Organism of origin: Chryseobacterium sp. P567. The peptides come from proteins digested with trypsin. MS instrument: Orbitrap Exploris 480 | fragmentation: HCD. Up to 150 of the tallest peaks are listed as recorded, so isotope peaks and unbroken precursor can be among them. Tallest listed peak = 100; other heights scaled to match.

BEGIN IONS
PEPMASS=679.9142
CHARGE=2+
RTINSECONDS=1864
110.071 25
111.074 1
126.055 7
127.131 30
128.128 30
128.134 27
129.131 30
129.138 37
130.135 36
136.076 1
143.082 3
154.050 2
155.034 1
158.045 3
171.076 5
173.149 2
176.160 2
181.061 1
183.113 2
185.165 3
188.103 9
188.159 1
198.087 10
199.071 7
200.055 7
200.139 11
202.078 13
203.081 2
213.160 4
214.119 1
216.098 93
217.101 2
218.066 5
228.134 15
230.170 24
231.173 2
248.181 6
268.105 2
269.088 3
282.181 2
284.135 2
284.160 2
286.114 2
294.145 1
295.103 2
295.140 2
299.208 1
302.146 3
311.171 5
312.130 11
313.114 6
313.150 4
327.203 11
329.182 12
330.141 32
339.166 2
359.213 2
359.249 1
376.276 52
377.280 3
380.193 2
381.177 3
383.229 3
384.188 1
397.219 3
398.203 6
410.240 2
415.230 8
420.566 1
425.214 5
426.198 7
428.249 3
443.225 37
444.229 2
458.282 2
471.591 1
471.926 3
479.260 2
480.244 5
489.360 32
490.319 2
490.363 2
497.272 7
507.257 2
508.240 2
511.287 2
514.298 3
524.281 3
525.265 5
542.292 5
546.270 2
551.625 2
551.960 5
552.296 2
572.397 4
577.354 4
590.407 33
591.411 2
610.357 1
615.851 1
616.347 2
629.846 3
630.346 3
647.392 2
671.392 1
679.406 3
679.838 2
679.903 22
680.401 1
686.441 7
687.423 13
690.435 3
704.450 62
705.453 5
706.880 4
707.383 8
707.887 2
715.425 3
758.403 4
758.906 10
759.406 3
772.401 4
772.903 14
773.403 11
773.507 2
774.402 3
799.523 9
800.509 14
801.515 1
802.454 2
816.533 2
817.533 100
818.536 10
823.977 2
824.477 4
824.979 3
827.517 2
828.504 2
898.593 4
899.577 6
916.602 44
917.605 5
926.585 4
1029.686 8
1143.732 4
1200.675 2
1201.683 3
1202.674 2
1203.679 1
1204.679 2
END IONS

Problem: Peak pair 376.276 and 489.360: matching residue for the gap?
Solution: The separation is 113.084, consistent with leucine or isoleucine (L/I) at residue mass 113.084.

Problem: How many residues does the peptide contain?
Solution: 10 amino acid residues.

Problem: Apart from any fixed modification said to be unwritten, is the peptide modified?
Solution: Yes, namely a TMT 6/10/11-plex tag on K10.

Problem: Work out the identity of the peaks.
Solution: 817.533 [y5], 216.098 [b2], 704.450 [y4], 376.276 [y1], 916.602 [y6], 443.225 [b4], 129.138 [reporter ion], 130.135 [reporter ion], 590.407 [y3], 330.141 [b3], 489.360 [y2], 129.131 [reporter ion], 128.128 [reporter ion], 127.131 [reporter ion], 128.134 [reporter ion], 230.170 [cleaved tag], 228.134 [int NL], 800.509 [y5-NH3], 687.423 [y4-NH3], 329.182 [int TNL], 200.139 [int NL-CO], 327.203 [int NLV], 312.130 [b3-H2O], 818.536 [y5 iso1], 198.087 [b2-H2O], 188.103 [a2], 799.523 [y5-H2O], 415.230 [a4], 1029.686 [y7], 199.071 [b2-NH3], 426.198 [b4-NH3], 686.441 [y4-H2O], 313.114 [b3-NH3], 899.577 [y6-NH3], 705.453 [y4 iso1], 542.292 [b5], 525.265 [b5-NH3], 425.214 [b4-H2O], 311.171 [int TNL-H2O], 917.605 [y6 iso1], 1143.732 [y8], 572.397 [y3-H2O], 898.593 [y6-H2O], 213.160 [int LV], 302.146 [a3], 524.281 [b5-H2O], 377.280 [y1 iso1], 185.165 [int LV-CO], 514.298 [a5], 428.249 [int TNLV], 591.411 [y3 iso1], 217.101 [b2 iso1], 444.229 [b4 iso1], 231.173 [cleaved tag iso1], 490.363 [y2 iso1], 801.515 [y5-NH3 iso1], 359.249 [y1-NH3]

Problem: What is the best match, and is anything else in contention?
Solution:
- NTNLVLNTLK(+229.16)	0.99